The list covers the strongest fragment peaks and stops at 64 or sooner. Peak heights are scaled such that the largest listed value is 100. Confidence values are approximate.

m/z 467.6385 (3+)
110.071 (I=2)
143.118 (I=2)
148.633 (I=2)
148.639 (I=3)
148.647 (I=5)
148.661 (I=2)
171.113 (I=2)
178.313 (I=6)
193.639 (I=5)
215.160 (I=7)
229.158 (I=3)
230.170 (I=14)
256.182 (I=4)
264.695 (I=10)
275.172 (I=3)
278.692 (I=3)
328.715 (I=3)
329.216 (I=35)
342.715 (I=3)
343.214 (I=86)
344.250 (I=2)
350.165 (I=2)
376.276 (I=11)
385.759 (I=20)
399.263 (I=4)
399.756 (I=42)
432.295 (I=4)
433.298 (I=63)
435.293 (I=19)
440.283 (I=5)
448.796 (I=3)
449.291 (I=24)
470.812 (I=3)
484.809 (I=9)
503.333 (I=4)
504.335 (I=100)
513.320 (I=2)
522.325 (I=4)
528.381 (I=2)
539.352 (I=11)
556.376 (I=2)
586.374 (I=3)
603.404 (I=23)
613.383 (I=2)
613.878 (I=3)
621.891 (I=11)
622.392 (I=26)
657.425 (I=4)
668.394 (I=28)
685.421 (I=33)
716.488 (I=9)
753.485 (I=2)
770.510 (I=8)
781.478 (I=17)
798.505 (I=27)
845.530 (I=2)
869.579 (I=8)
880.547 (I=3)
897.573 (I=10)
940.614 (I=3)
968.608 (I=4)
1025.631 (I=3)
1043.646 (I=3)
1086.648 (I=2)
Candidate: [TMT6plex]-RAVELVAGK[TMT6plex]
Estimated confidence: 0.99
Modified residues: a TMT 6/10/11-plex tag on the N-terminus and a TMT 6/10/11-plex tag on K9; Chemical formula: C57[13C]8H115N15[15N]2O16; Cleavages seen: 8 of 8; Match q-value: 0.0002; Precursor neutral mass: 1399.894 Da; Residues whose order the peaks leave open: none
Fragment annotation:
110.071 (I=2) (n/a)
143.118 (I=2) (internal AV-CO)
148.633 (I=2) (n/a)
148.639 (I=3) (n/a)
148.647 (I=5) (n/a)
148.661 (I=2) (n/a)
171.113 (I=2) (internal AV)
178.313 (I=6) (n/a)
193.639 (I=5) (b1^2)
215.160 (I=7) (n/a)
229.158 (I=3) (b2^2)
230.170 (I=14) (whole tag)
256.182 (I=4) (n/a)
264.695 (I=10) (n/a)
275.172 (I=3) (n/a)
278.692 (I=3) (b3^2)
328.715 (I=3) (n/a)
329.216 (I=35) (n/a)
342.715 (I=3) (n/a)
343.214 (I=86) (b4^2)
344.250 (I=2) (n/a)
350.165 (I=2) (n/a)
376.276 (I=11) (y1)
385.759 (I=20) (n/a)
399.263 (I=4) (n/a)
399.756 (I=42) (b5^2)
432.295 (I=4) (n/a)
433.298 (I=63) (y2)
435.293 (I=19) (n/a)
440.283 (I=5) (b2-NH3)
448.796 (I=3) (n/a)
449.291 (I=24) (b6^2)
470.812 (I=3) (n/a)
484.809 (I=9) (b7^2)
503.333 (I=4) (n/a)
504.335 (I=100) (y3)
513.320 (I=2) (b8^2)
522.325 (I=4) (n/a)
528.381 (I=2) (a3)
539.352 (I=11) (b3-NH3)
556.376 (I=2) (b3)
586.374 (I=3) (y4-NH3)
603.404 (I=23) (y4)
613.383 (I=2) (n/a)
613.878 (I=3) (n/a)
621.891 (I=11) (n/a)
622.392 (I=26) (n/a)
657.425 (I=4) (a4)
668.394 (I=28) (b4-NH3)
685.421 (I=33) (b4)
716.488 (I=9) (y5)
753.485 (I=2) (n/a)
770.510 (I=8) (a5)
781.478 (I=17) (b5-NH3)
798.505 (I=27) (b5)
845.530 (I=2) (y6)
869.579 (I=8) (a6)
880.547 (I=3) (b6-NH3)
897.573 (I=10) (b6)
940.614 (I=3) (a7)
968.608 (I=4) (b7)
1025.631 (I=3) (b8)
1043.646 (I=3) (n/a)
1086.648 (I=2) (n/a)

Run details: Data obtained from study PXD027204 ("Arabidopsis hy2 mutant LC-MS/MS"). Source species: Arabidopsis thaliana. Sample conditions: strain: Col-4; material: seedlings; genotype: wild type; medium: half-strength Murashige and Skoog, 1% sucrose, agar; fraction: 5. The protease used was trypsin. The measurements used Orbitrap Fusion Lumos as the mass spectrometer and HCD for fragmentation.